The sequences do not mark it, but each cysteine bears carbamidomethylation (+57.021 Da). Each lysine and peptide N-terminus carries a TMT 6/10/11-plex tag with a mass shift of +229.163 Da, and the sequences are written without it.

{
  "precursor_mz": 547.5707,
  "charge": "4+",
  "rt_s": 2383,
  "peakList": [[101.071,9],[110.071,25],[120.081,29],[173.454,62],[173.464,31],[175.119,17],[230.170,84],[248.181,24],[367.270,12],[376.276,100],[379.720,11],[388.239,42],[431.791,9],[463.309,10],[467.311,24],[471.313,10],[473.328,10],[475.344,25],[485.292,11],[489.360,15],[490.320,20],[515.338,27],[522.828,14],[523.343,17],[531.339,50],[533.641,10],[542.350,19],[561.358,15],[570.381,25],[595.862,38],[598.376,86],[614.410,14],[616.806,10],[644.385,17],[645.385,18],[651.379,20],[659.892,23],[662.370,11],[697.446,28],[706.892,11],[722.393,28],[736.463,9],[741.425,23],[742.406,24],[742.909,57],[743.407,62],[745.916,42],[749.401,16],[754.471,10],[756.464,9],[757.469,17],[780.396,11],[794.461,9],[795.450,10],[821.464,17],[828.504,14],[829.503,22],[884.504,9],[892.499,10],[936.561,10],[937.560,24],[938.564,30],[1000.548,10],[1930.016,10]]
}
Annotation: imm Q (101.071); whole tag (230.170); y2(2+) (367.270); y1 (376.276); b2 (388.239); y3(2+) (431.791); y4(2+) (467.311); b3 (485.292); y5-NH3(2+) (522.828); y5(2+) (531.339); a4 (570.381); y6(2+) (595.862); b4 (598.376); y7-NH3(2+) (651.379); y7(2+) (659.892); b5 (697.446); b6-H2O (736.463); y9(2+) (745.916); b6 (754.471); y10(2+) (795.450)
Best candidate: SAPIVGDQEQAEKK
Est. probability: 99%
Modifications: only the fixed ones
Elemental formula: C87[13C]12H166N21[15N]3O30
Monoisotopic mass: 2186.2515 Da
Protein: A-kinase anchor protein 3 (AKAP3, O75969)
Location: 575-588
Organism: Homo sapiens
Order taken from the database: S1-A2

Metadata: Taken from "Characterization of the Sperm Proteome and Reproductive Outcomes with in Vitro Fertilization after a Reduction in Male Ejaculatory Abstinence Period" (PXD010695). The sample material stems from Homo sapiens. Conditions of this sample: material: sperm from semen; clinical group: normal. Digestion was done with trypsin. MS2 spectra: HCD, acquired on Orbitrap Fusion.